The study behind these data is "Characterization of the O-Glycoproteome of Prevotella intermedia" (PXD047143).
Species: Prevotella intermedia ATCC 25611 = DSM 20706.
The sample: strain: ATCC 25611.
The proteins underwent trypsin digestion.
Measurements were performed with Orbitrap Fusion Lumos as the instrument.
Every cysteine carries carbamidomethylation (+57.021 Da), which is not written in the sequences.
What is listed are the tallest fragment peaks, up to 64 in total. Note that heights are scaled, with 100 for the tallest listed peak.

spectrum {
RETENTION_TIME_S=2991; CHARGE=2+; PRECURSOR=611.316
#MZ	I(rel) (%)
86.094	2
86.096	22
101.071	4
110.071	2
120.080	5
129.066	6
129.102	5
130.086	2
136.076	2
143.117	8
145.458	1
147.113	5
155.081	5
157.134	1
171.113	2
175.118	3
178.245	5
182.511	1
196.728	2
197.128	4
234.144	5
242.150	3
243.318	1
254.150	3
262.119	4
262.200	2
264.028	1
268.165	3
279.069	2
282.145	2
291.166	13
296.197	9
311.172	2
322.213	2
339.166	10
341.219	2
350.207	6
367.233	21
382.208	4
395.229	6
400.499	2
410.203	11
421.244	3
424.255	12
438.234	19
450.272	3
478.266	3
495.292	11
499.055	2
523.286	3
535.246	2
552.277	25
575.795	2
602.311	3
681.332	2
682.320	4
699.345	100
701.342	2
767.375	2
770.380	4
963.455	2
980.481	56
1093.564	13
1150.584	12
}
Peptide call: AGLD[Dehydrated]LAFNFGSK
Reliability: 90%
Modifications: dehydration on D4 | Elemental formula: C57H84N14O16 | Theoretical neutral mass: 1220.6190 Da | Intensity explained: 75% | Bonds covered: 11 of 11 | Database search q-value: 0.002 | Stretches of unproven order: none
Assignments: 147.113 -> y1, 234.144 -> y2, 291.166 -> y3, 438.234 -> y4, 552.277 -> y5, 699.345 -> y6, 770.380 -> y7, 980.481 -> y9, 1093.564 -> y10, 1150.584 -> y11, 575.795 -> y11^2+, 129.066 -> b2, 242.150 -> b3, 339.166 -> b4, 523.286 -> b6, 129.102 -> y1-18, 130.086 -> y1-17, 535.246 -> y5-17, 681.332 -> y6-18, 682.320 -> y6-17, 963.455 -> y9-17, 767.375 -> b8-17, 101.071 -> a2, 311.172 -> a4, 495.292 -> a6, 602.311 -> precursor-18^2+, 143.117 -> int. GL-28, 171.113 -> int. GL, 262.119 -> int. FN, 282.145 -> int. D[Dehydrated]LA, 395.229 -> int. LD[Dehydrated]LA, 86.096 -> Imm-L/I, 120.080 -> Imm-F